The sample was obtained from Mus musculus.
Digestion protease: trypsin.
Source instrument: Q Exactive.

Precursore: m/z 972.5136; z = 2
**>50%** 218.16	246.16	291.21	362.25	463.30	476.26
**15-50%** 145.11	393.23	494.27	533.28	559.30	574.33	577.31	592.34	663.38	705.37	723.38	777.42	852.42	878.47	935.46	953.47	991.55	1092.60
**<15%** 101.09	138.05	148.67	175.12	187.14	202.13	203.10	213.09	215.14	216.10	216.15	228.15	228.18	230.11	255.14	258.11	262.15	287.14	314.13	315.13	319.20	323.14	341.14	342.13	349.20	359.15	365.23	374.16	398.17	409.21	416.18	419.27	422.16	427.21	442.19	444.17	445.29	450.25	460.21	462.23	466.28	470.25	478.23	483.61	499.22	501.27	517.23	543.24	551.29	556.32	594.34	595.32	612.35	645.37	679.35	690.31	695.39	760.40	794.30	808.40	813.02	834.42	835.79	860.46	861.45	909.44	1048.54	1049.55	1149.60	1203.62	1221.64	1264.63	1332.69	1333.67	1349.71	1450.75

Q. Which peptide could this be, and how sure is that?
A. (+144.10)-TFTTQETITNAETAK(+144.10) (99%)

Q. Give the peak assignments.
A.
mz,ion
291.21,y1
463.30,y3
362.25,y2
246.16,b1
476.26,b3-H2O
218.16,a1
878.47,y7
577.31,b4-H2O
663.38,y5
592.34,y4
145.11,cleaved tag
852.42,b6
393.23,b2
723.38,b5
935.46,b7-H2O
494.27,b3
777.42,y6
705.37,b5-H2O
953.47,b7
1092.60,y9
991.55,y8
574.33,y4-H2O
595.32,b4
230.11,int. TQ
365.23,a2
216.10,int. TN
1221.64,y10
466.28,a3
1203.62,y10-H2O
341.14,int. TQE-H2O
359.15,int. TQE
460.21,int. TTQE
287.14,int. TNA
258.11,int. QE
1332.69,y11-NH3
445.29,y3-H2O
416.18,int. TNAE
860.46,y7-H2O
695.39,a5
1349.71,y11
861.45,y7-NH3
1049.55,b8-H2O 13C
215.14,int. TI
1048.54,b8-H2O
1450.75,y12
187.14,int. TI-CO
645.37,y5-H2O
760.40,y6-NH3
315.13,int. NAE
1149.60,b9-H2O
478.23,int. FTTQ
203.10,int. TT

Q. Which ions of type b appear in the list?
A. b1, b2, b3, b4, b5, b6 and b7.

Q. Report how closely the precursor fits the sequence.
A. +1.8 ppm, based on a calculated m/z of 972.5118.

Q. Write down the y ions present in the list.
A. y1, y2, y3, y4, y5, y6, y7, y8, y9, y10, y11 and y12.